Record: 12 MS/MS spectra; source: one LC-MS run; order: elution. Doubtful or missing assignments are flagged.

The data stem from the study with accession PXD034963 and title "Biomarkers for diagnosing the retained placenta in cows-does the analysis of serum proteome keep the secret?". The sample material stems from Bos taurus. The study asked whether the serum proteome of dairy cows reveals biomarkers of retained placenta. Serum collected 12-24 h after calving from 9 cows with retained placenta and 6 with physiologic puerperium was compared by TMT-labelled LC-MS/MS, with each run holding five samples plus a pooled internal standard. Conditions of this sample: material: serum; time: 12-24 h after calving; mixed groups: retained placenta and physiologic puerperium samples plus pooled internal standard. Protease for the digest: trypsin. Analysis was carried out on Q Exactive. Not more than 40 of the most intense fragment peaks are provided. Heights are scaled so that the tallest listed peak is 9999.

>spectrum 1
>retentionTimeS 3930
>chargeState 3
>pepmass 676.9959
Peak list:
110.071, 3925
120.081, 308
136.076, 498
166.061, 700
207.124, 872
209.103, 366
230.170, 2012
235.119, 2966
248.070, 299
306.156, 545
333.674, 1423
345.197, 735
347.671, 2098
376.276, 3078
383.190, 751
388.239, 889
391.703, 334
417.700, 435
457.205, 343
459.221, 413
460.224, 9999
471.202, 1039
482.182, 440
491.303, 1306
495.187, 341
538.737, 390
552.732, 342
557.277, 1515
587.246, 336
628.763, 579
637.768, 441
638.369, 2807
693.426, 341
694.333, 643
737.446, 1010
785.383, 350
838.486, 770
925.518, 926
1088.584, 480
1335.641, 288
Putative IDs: no confident match

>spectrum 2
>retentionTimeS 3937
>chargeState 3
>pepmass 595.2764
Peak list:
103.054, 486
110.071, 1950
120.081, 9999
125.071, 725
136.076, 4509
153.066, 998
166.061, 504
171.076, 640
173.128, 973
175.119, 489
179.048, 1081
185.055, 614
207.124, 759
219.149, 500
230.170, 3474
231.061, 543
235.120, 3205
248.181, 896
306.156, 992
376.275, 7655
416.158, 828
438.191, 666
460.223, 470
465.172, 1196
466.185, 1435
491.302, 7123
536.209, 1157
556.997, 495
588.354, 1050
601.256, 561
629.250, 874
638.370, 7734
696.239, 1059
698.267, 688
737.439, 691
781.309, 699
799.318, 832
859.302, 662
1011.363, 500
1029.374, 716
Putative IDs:
- DDPHAC(+57.02)YSTVFDK(+229.16) (confidence 99%)
Theoretical neutral mass: 1782.8086 Da
Explained peaks:
m/z 120.081: immonium F
m/z 638.370: y3
m/z 376.275: y1
m/z 491.302: y2
m/z 136.076: immonium Y
m/z 230.170: whole tag
m/z 235.120: PH internal
m/z 110.071: immonium H
m/z 466.185: PHAC(+57.02) internal
m/z 465.172: b4
m/z 536.209: b5
m/z 696.239: b6
m/z 306.156: PHA internal
m/z 629.250: PHAC(+57.02)Y internal
m/z 207.124: PH-CO internal
m/z 1029.374: b9-H2O
m/z 737.439: y4
m/z 859.302: b7
m/z 231.061: b2

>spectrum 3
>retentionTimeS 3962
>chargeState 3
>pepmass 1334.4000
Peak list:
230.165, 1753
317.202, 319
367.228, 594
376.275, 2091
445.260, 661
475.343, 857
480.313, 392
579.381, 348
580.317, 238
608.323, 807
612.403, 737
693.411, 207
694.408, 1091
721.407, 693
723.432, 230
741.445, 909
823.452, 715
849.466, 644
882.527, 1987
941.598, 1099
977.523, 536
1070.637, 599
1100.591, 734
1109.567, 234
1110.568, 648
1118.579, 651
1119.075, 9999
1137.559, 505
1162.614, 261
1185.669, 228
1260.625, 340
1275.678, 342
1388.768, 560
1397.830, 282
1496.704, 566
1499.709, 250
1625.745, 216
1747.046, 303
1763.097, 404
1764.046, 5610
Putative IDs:
- (+229.16)-DDPHAC(+57.02)YSTVFDK(+229.16)LK(+229.16)HLVDEPQNLIK(+229.16) picked at isotope +2 (confidence 60%)
Explained peaks:
m/z 376.275: y1
m/z 941.598: y6
m/z 1070.637: y7
m/z 317.202: a1
m/z 1397.830: y10
m/z 1185.669: y8

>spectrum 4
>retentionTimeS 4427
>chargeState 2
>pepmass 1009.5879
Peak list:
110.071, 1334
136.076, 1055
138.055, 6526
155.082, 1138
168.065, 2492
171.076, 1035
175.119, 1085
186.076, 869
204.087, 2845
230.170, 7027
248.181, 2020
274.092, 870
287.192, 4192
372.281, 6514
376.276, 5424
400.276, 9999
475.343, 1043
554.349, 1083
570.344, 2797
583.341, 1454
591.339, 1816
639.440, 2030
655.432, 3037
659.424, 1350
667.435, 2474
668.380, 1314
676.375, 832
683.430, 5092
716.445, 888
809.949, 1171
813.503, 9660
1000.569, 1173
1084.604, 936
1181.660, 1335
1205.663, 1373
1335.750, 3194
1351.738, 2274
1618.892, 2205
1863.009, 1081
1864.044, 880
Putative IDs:
- (+229.16)-GIP(+15.99)GLPGPP(+15.99)GTPGPSVK(+229.16) (confidence 60%)
- (+229.16)-GIPGLP(+15.99)GPP(+15.99)GTPGPSVK(+229.16) (confidence 10%)
The fragments leave the site open.
Explained peaks, assuming the first:
m/z 400.276: b2
m/z 813.503: y6
m/z 230.170: whole tag
m/z 372.281: a2
m/z 376.276: y1
m/z 683.430: b5
m/z 287.192: b1
m/z 1335.750: y12
m/z 655.432: a5
m/z 570.344: b4
m/z 1618.892: y15
m/z 591.339: y10^2+
m/z 1205.663: b11
m/z 659.424: y4
m/z 1181.660: y10
m/z 668.380: y12^2+
m/z 1000.569: precursor-H2O^2+
m/z 809.949: y15^2+
m/z 155.082: PG internal
m/z 475.343: y2
m/z 171.076: P(+15.99)G internal
m/z 1084.604: y9
m/z 716.445: y5

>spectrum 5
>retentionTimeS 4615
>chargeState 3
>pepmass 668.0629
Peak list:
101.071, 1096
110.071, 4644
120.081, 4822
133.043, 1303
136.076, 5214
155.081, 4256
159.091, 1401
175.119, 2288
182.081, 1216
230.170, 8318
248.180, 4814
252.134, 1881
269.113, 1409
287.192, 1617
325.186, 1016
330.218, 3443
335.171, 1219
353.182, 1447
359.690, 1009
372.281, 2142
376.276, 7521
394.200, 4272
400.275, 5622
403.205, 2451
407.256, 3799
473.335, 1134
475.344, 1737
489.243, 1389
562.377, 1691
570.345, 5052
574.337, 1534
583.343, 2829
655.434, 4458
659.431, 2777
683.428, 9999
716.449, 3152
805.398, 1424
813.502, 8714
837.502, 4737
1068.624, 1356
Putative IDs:
- (+229.16)-GIP(+15.99)GLPGPPGTPGPSVK(+229.16) (confidence 75%)
Explained peaks:
m/z 683.428: b5
m/z 813.502: y6
m/z 230.170: whole tag
m/z 376.276: y1
m/z 400.275: b2
m/z 570.345: b4
m/z 837.502: b7
m/z 655.434: a5
m/z 155.081: PG internal
m/z 407.256: y6^2+
m/z 330.218: y4^2+
m/z 716.449: y5
m/z 583.343: y10^2+
m/z 659.431: y4
m/z 372.281: a2
m/z 252.134: PGP internal
m/z 475.344: y2
m/z 562.377: y3
m/z 287.192: b1
m/z 574.337: y10-H2O^2+
m/z 353.182: PPGT internal
m/z 1068.624: y9
m/z 325.186: GLPG internal

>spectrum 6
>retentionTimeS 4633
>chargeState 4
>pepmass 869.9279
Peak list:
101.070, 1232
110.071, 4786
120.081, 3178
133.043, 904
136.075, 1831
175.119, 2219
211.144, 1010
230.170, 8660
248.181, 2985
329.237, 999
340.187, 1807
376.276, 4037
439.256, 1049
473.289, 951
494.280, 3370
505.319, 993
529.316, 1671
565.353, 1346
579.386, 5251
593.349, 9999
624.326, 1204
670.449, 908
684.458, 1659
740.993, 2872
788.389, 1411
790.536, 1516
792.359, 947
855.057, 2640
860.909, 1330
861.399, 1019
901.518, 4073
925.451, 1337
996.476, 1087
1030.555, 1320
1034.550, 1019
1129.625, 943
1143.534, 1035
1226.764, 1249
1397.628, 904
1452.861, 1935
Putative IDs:
- (+229.16)-TYVPPSTSQGLFTFHADLC(+57.02)QAHNEELQR picked at isotope +1 (confidence 90%)
Theoretical neutral mass: 3474.6829 Da
Explained peaks:
m/z 593.349: b3
m/z 230.170: whole tag
m/z 110.071: immonium H
m/z 494.280: b2
m/z 120.081: immonium F
m/z 175.119: y1
m/z 136.075: immonium Y
m/z 788.389: y6
m/z 565.353: a3
m/z 925.451: y7
m/z 101.070: immonium Q
m/z 996.476: y8
m/z 1143.534: y19^2+
m/z 792.359: y13^2+
m/z 133.043: immonium C(cam)

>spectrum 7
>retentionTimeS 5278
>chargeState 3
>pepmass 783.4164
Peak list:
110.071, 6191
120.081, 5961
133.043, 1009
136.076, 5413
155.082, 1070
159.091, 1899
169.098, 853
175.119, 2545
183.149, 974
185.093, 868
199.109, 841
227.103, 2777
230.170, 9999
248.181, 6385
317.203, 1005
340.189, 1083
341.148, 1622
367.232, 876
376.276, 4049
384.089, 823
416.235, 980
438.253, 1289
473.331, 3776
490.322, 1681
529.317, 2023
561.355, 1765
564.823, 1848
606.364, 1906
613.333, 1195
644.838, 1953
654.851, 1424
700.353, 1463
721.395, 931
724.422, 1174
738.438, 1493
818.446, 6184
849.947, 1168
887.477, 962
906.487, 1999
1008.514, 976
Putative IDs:
- (+229.16)-LFTFHAD(-18.01)IC(+57.02)TLPDTEK(+229.16) (confidence 20%)
- (+229.16)-LFTFHADIC(+57.02)T(-18.01)LPDTEK(+229.16) (confidence 20%)
The fragments leave the site open.
Explained peaks, assuming the first:
m/z 230.170: whole tag
m/z 110.071: immonium H
m/z 818.446: y5
m/z 120.081: immonium F
m/z 376.276: y1
m/z 644.838: y9-NH3^2+
m/z 606.364: y3
m/z 490.322: b2
m/z 738.438: b4
m/z 700.353: b10-H2O^2+
m/z 438.253: b5^2+
m/z 133.043: immonium C(cam)
m/z 721.395: y4

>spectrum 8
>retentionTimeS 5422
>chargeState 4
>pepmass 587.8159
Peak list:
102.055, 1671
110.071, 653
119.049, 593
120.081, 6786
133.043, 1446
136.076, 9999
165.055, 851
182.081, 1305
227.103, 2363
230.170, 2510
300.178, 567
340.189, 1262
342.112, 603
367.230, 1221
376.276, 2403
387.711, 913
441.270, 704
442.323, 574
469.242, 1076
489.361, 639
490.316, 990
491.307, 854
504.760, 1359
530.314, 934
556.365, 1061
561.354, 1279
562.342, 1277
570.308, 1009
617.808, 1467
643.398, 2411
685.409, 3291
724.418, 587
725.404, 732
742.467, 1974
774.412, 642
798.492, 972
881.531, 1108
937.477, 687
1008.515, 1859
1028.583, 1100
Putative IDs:
- (+229.16)-HPYFYAPELLYYAN(+0.98)K(+229.16) (confidence 65%)
- (+229.16)-HPYFYAPELLYYANK(+229.16) picked at isotope +1 (confidence 20%)
Either deamidation, or the instrument picked a heavier isotope.
Explained peaks, assuming the first:
m/z 136.076: immonium Y
m/z 120.081: immonium F
m/z 230.170: whole tag
m/z 376.276: y1
m/z 227.103: PE internal
m/z 1008.515: b6
m/z 102.055: immonium E
m/z 617.808: b8^2+
m/z 504.760: b6^2+
m/z 562.342: y3
m/z 340.189: PEL internal
m/z 367.230: b1
m/z 469.242: b5^2+
m/z 387.711: b4^2+
m/z 491.307: y2
m/z 725.404: y4
m/z 937.477: b5
m/z 110.071: immonium H
m/z 774.412: b4

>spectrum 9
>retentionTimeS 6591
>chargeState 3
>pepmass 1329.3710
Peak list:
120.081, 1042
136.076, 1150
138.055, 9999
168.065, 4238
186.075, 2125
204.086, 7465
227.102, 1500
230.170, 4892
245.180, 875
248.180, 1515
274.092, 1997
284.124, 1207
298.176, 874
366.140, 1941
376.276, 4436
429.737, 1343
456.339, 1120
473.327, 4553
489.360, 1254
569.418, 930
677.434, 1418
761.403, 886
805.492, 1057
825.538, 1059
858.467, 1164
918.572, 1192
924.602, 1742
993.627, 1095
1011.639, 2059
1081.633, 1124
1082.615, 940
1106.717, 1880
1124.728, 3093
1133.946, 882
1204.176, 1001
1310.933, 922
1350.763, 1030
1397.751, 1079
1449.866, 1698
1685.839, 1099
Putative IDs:
- (+229.16)-LLLQQVSLPEVPGEYSMSVTGEGC(+57.02)VYLQTSLK(+229.16) picked at isotope +2 (confidence 90%)
Theoretical neutral mass: 3983.1041 Da
Explained peaks:
m/z 230.170: whole tag
m/z 376.276: y1
m/z 1124.728: b8
m/z 1011.639: b7
m/z 1106.717: b8-H2O
m/z 924.602: b6
m/z 1449.866: b11
m/z 677.434: y4
m/z 489.360: y2
m/z 284.124: PGE internal
m/z 918.572: y6
m/z 136.076: immonium Y
m/z 1081.633: y7
m/z 456.339: b2
m/z 993.627: b7-H2O
m/z 1397.751: y10
m/z 825.538: b5
m/z 805.492: y5
m/z 569.418: b3
m/z 245.180: y2^2+
m/z 298.176: SLP internal

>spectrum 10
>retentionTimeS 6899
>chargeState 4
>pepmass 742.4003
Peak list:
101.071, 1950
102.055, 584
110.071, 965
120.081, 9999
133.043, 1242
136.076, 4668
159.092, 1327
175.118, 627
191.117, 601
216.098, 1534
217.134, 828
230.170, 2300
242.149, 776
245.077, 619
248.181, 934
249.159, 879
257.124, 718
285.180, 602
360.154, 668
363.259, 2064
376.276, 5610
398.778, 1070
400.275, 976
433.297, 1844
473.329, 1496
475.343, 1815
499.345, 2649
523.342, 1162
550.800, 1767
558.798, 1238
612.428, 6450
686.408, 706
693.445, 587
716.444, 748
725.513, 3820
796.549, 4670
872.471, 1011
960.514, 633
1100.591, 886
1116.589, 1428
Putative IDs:
- (+229.16)-GLVLIAFSQYLQQC(+57.02)PFDEH(+15.99)VK(+229.16) (confidence 40%)
Explained peaks:
m/z 120.081: immonium F
m/z 612.428: b4
m/z 376.276: y1
m/z 796.549: b6
m/z 136.076: immonium Y
m/z 725.513: b5
m/z 499.345: b3
m/z 230.170: whole tag
m/z 101.071: immonium Q
m/z 475.343: y2
m/z 216.098: SQ internal
m/z 1116.589: y7
m/z 133.043: immonium C(cam)
m/z 558.798: y7^2+
m/z 872.471: y5
m/z 400.275: b2
m/z 110.071: immonium H
m/z 242.149: LQ internal
m/z 257.124: QQ internal
m/z 360.154: PFD internal
m/z 245.077: DE internal
m/z 102.055: immonium E

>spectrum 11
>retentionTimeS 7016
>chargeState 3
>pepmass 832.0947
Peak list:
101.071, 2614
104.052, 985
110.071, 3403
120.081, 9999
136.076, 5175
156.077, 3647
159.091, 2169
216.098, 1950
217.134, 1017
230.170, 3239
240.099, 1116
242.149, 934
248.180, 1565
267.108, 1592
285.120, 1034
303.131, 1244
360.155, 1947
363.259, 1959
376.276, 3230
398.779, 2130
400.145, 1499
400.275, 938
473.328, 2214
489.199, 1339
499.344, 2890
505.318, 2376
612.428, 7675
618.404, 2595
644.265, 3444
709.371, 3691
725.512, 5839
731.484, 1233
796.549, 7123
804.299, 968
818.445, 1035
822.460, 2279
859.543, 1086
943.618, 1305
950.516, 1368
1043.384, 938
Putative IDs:
- (+229.16)-GLVLIAFSQYLQQC(+57.02)PFDEH (confidence 99%)
Theoretical neutral mass: 2493.2565 Da
Termini: one end was not made by the enzyme
Explained peaks:
m/z 120.081: immonium F
m/z 612.428: b4
m/z 796.549: b6
m/z 725.512: b5
m/z 136.076: immonium Y
m/z 156.077: y1
m/z 644.265: y5
m/z 110.071: immonium H
m/z 230.170: whole tag
m/z 499.344: b3
m/z 101.071: immonium Q
m/z 216.098: SQ internal
m/z 360.155: PFD internal
m/z 267.108: y2-H2O
m/z 400.145: y3
m/z 489.199: PFDE internal
m/z 943.618: b7
m/z 285.120: y2
m/z 804.299: y6
m/z 400.275: b2
m/z 1043.384: y8-NH3
m/z 242.149: LQ internal

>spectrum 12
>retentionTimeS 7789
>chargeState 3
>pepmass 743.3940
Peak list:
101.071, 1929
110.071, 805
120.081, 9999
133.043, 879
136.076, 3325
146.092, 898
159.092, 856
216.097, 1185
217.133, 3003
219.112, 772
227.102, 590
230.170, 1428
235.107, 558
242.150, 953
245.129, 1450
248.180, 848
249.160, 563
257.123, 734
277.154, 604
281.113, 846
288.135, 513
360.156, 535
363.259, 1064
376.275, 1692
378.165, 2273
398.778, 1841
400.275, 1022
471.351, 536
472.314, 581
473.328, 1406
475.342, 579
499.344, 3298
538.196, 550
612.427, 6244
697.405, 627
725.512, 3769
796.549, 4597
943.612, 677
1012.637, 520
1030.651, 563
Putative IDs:
- (+229.16)-GLVLIAFSQYLQQC(+57.02)PFD (confidence 99%)
Theoretical neutral mass: 2227.1550 Da
Termini: one end was not made by the enzyme
Explained peaks:
m/z 120.081: immonium F
m/z 612.427: b4
m/z 796.549: b6
m/z 725.512: b5
m/z 136.076: immonium Y
m/z 499.344: b3
m/z 217.133: PF-CO internal
m/z 378.165: y3
m/z 101.071: immonium Q
m/z 245.129: PF internal
m/z 230.170: whole tag
m/z 216.097: SQ internal
m/z 400.275: b2
m/z 242.150: LQ internal
m/z 133.043: immonium C(cam)
m/z 281.113: y2
m/z 219.112: AF internal
m/z 257.123: QQ internal
m/z 943.612: b7
m/z 277.154: YL internal
m/z 249.160: YL-CO internal
m/z 1030.651: b8
m/z 235.107: FS internal
m/z 538.196: y4
m/z 471.351: a3
m/z 360.156: y3-H2O
m/z 1012.637: b8-H2O